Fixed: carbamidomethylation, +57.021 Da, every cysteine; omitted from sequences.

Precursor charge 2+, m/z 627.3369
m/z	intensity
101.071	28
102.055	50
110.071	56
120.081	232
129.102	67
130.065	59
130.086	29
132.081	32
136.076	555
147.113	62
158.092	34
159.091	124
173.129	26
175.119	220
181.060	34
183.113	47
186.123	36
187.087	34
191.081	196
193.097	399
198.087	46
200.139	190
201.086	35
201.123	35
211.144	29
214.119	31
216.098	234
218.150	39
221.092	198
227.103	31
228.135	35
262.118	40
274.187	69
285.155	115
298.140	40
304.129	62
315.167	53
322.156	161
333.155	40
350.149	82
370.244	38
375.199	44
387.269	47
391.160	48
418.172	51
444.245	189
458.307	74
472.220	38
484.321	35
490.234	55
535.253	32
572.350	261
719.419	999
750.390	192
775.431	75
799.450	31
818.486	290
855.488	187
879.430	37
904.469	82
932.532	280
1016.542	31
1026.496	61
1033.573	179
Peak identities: 120.081 -> imm. F, 136.076 -> imm. Y, 158.092 -> y1-NH3, 175.119 -> y1, 186.123 -> internal-NV-CO, 193.097 -> a2, 198.087 -> internal-TN-H2O, 214.119 -> internal-NV, 216.098 -> internal-TN, 221.092 -> b2, 262.118 -> internal-FN, 274.187 -> y2, 304.129 -> b3-H2O, 315.167 -> internal-TNV, 333.155 -> internal-FNA, 370.244 -> y3-NH3, 387.269 -> y3, 418.172 -> b4-H2O, 458.307 -> y4, 535.253 -> b5, 572.350 -> y5, 719.419 -> y6, 818.486 -> y7, 932.532 -> y8, 1016.542 -> y9-NH3, 1033.573 -> y9
Candidate peptides:
1. GYTNVFNALVR	0.99
Error: +2.3 ppm; Cleavages seen: 9 of 10; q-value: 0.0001; Precursor neutral mass: 1252.659 Da; Order taken from the database: G1-Y2

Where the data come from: The sample material stems from Danio rerio. Sample conditions: material: larval heads. Digestion was done with trypsin. These spectra were measured on Q Exactive. Fragment m/z values are singly charged equivalents where a charge could be assigned, and as recorded otherwise.